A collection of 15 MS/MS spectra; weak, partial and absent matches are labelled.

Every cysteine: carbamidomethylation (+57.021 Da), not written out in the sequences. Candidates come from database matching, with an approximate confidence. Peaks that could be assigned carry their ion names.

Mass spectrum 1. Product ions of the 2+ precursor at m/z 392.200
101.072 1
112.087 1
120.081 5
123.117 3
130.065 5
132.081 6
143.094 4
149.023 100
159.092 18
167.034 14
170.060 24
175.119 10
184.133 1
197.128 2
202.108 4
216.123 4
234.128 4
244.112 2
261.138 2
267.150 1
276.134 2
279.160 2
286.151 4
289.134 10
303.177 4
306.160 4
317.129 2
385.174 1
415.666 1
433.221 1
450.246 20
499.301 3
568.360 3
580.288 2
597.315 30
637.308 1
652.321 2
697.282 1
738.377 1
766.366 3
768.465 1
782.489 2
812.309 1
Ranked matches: no reliable match

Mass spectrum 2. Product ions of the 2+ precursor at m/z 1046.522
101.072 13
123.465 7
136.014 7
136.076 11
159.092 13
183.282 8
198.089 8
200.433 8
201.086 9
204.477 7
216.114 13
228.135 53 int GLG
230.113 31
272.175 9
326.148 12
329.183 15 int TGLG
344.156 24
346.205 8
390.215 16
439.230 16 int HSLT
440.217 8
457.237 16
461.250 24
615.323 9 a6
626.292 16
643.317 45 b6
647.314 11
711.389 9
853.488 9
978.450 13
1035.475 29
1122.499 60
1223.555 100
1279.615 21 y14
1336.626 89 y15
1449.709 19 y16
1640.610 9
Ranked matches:
1. FHSLTGLGAAGVCASLASSSAK: very low, 25%

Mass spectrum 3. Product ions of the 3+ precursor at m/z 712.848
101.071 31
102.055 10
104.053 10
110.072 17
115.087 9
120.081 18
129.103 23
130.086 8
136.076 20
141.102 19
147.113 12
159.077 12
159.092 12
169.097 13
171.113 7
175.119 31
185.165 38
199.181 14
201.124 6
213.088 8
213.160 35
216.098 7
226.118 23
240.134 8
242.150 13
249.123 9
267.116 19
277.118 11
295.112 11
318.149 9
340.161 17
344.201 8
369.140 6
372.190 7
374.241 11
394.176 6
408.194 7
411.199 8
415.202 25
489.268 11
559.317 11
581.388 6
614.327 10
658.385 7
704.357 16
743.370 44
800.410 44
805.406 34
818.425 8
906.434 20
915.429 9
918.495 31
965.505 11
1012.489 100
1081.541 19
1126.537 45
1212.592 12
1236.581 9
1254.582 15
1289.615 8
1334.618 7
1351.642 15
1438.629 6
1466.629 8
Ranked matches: no confident match

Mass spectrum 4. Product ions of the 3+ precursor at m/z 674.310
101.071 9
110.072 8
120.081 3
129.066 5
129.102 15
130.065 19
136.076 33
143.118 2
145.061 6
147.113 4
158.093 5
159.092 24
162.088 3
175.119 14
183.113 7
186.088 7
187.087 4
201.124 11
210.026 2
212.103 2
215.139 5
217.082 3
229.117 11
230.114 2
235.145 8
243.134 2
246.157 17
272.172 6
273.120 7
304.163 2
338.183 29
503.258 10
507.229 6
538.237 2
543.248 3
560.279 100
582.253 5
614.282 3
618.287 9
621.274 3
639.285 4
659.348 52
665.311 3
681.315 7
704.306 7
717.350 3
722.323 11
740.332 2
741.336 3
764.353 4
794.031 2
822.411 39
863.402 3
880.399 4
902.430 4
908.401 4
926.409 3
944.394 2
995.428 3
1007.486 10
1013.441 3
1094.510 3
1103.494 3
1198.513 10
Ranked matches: no peptide assigned

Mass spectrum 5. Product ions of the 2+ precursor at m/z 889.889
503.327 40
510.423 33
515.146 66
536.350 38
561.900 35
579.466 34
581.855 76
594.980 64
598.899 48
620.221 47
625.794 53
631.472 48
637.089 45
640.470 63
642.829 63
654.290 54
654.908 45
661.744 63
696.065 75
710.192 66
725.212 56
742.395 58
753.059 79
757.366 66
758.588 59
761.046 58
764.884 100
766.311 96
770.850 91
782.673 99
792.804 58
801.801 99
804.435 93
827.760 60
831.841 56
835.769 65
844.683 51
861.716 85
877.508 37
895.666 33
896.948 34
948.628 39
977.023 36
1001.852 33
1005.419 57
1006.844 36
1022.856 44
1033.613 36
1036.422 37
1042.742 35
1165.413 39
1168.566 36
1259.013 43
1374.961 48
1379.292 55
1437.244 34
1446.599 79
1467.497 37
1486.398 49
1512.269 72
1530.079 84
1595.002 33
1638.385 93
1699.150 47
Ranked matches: none found

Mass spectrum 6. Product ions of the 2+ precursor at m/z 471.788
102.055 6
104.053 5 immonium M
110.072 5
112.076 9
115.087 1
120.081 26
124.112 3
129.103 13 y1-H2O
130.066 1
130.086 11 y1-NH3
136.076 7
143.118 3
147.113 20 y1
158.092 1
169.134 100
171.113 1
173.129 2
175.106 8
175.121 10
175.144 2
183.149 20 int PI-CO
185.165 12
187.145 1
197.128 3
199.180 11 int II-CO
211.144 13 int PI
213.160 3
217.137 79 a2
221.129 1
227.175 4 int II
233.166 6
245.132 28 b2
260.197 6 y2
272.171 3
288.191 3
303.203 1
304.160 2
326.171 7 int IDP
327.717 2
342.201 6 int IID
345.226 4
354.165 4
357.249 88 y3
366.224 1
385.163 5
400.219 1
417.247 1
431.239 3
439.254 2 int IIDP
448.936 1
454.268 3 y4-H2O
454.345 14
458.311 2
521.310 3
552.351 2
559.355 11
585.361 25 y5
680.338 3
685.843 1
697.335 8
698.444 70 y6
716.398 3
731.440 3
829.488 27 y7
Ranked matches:
1. LMIIDPIK: fairly high, 95%
Bond coverage: 6 of 7
Protein match: glutamine--tRNA ligase (Tb09.160.3730, Q38F32)

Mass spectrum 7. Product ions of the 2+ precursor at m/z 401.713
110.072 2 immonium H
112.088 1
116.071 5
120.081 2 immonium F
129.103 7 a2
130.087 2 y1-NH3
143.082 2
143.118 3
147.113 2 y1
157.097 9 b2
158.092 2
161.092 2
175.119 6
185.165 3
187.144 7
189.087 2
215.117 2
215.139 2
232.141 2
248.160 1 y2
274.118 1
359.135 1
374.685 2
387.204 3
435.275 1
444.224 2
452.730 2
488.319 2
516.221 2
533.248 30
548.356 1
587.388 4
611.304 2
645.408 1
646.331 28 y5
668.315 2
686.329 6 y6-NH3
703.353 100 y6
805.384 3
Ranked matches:
1. VGFHNTK: low, 60%

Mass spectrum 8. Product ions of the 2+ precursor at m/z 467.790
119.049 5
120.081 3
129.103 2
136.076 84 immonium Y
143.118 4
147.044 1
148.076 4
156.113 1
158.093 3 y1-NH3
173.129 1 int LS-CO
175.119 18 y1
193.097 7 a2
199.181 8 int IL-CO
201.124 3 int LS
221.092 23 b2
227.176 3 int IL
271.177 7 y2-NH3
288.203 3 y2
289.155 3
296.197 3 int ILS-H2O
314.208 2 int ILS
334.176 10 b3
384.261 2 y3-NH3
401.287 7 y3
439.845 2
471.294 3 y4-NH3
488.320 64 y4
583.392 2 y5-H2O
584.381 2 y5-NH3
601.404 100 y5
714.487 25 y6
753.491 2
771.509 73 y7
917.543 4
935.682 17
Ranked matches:
1. YGILSLLR: fairly high, 90%
2. YGLISLIR: very low, 10%
Bond coverage: 7 of 7

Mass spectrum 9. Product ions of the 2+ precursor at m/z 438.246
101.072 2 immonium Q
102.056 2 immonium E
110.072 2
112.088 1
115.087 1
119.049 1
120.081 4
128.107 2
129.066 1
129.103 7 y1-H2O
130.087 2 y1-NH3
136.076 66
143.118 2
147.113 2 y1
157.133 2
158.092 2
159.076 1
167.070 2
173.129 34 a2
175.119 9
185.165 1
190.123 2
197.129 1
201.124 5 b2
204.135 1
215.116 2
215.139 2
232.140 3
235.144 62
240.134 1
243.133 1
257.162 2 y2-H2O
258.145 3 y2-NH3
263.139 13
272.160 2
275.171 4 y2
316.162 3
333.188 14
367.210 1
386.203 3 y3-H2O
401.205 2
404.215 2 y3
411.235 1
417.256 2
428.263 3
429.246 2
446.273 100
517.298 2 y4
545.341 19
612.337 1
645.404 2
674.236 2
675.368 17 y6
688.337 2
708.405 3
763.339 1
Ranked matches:
1. SISALEQK: fairly high, 85%
Bond coverage: 5 of 7
Protein match: 14-3-3-like protein, putative (Tb11.02.4700, Q384Y3)

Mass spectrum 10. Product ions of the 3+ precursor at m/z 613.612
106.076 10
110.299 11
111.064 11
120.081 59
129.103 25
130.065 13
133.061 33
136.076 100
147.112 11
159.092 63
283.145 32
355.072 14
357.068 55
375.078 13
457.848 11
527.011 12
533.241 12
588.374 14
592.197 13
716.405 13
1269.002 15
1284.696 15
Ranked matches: unassigned

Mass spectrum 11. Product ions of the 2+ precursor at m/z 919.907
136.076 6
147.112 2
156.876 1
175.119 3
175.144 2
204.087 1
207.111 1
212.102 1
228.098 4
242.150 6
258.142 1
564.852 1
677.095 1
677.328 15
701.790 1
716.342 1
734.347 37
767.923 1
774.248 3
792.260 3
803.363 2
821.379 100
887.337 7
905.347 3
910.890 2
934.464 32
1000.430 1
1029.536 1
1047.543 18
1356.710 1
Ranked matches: no peptide assigned

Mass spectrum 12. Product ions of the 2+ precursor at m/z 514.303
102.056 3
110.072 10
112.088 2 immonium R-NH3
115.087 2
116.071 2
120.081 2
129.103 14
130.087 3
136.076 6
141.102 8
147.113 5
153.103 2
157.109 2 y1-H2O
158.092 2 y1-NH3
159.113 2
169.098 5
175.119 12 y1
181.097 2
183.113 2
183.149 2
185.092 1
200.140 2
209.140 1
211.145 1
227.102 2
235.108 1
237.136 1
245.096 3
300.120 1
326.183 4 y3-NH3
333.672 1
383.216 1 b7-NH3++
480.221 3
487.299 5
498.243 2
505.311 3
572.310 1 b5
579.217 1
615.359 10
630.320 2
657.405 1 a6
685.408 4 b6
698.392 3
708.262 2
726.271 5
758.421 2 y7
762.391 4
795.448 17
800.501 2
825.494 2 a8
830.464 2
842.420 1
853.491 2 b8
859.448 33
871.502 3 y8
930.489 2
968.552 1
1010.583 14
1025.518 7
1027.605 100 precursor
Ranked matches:
1. RISNTLPAR: fairly high, 85%
Bond coverage: 5 of 8
Protein match: fumarate reductase (NADH) (Tb05.28F8.460, Q57W38)

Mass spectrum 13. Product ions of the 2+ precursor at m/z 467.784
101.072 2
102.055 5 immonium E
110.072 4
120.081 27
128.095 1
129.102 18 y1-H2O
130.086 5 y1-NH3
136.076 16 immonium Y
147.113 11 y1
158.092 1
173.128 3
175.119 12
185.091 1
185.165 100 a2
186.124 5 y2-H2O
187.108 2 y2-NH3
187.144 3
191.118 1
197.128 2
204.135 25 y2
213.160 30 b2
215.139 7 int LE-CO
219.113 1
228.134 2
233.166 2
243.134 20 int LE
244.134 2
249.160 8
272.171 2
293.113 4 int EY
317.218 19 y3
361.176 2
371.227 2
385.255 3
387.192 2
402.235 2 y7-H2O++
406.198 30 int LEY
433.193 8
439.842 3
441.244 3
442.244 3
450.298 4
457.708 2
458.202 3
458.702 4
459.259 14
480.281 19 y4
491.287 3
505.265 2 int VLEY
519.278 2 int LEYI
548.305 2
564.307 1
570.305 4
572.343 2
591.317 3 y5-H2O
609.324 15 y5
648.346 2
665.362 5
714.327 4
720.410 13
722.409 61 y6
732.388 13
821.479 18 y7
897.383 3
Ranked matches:
1. IVLEYIGK: high, 99%
Bond coverage: 7 of 7
Protein match: EF-hand domain-containing protein (Tb11.01.0480, Q384L3)

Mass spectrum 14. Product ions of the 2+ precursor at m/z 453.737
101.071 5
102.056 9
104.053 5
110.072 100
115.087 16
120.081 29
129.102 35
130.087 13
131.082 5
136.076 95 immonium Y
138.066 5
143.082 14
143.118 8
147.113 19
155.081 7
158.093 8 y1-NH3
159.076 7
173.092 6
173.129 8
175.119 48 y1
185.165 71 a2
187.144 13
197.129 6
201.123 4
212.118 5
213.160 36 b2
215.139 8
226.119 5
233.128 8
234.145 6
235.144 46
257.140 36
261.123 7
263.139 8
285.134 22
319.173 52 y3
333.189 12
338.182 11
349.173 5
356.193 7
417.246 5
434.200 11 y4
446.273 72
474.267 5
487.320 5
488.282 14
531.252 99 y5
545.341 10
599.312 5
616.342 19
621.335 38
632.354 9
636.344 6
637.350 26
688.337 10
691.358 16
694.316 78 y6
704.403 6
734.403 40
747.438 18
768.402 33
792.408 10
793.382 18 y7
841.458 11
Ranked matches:
1. IVYPDGSR: fairly high, 95%
Bond coverage: 6 of 7
Protein match: Phosphatidylinositol 4-phosphate 5-kinase (Tb07.21H15.560, Q57XR1)

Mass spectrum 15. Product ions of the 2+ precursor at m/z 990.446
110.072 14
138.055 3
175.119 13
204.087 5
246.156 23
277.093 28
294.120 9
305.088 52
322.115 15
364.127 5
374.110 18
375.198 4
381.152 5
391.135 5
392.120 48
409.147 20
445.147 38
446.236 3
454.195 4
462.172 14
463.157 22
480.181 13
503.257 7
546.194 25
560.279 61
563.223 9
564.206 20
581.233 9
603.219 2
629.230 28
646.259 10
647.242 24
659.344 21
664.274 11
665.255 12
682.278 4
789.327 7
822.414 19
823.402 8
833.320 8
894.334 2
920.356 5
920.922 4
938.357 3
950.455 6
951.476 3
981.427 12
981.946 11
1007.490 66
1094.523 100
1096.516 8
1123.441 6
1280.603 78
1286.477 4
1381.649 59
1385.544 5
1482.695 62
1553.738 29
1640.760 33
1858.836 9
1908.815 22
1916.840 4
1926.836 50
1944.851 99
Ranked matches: no confident match

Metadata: The sample under study is from Trypanosoma brucei. Enzyme: trypsin. Spectrometer: Q Exactive. Peaks come from MaxQuant's processed lists, in which most multiply charged fragments are given as 1+.